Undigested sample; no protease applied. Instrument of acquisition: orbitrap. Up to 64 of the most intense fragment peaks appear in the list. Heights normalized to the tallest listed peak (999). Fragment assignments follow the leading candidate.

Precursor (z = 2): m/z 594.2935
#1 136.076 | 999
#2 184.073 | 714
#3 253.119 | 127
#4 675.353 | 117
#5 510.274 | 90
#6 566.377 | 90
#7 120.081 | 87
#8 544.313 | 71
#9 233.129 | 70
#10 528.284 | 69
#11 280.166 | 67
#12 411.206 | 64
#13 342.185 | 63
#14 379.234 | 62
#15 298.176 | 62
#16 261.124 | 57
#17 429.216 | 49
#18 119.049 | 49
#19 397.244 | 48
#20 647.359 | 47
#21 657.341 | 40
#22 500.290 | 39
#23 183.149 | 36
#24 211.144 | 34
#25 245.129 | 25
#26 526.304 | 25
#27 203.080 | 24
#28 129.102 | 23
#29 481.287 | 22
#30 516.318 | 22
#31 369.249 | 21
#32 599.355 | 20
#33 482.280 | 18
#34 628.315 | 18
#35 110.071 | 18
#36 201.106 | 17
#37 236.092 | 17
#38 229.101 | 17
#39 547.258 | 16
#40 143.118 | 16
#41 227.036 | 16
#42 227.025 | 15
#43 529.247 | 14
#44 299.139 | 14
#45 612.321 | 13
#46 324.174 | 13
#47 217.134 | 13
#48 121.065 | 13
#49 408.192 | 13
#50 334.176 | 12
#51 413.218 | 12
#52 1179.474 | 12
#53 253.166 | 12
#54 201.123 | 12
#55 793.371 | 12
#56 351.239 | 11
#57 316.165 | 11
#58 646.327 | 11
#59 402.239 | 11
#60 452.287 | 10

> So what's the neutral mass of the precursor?
It comes to 1186.572 Da, via (m/z − 1.00728) × 2.

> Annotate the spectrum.
136.076 (imm Y), 253.119 (y2), 675.353 (b6), 510.274 (b5-18), 120.081 (imm F), 544.313 (PLSVF internal), 233.129 (PY-28 internal), 528.284 (b5), 280.166 (PLS-18 internal), 411.206 (b4-18), 342.185 (b3), 298.176 (PLS internal), 261.124 (PY internal), 429.216 (b4), 397.244 (PLSV internal), 647.359 (a6), 657.341 (b6-18), 500.290 (a5), 183.149 (PL-28 internal), 211.144 (PL internal), 245.129 (FP internal), 201.106 (a2), 229.101 (b2), 324.174 (b3-18), 217.134 (FP-28 internal), 408.192 (FPY internal), 334.176 (SVF internal), 201.123 (LS internal), 316.165 (SVF-18 internal)

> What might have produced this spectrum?
MPLSVFPYYA
ID confidence: 0.99

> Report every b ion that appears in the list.
b2, b3, b4, b5 and b6.

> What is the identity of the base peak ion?
The peak at m/z 136.076 comes from imm Y, that is, the immonium ion of tyrosine.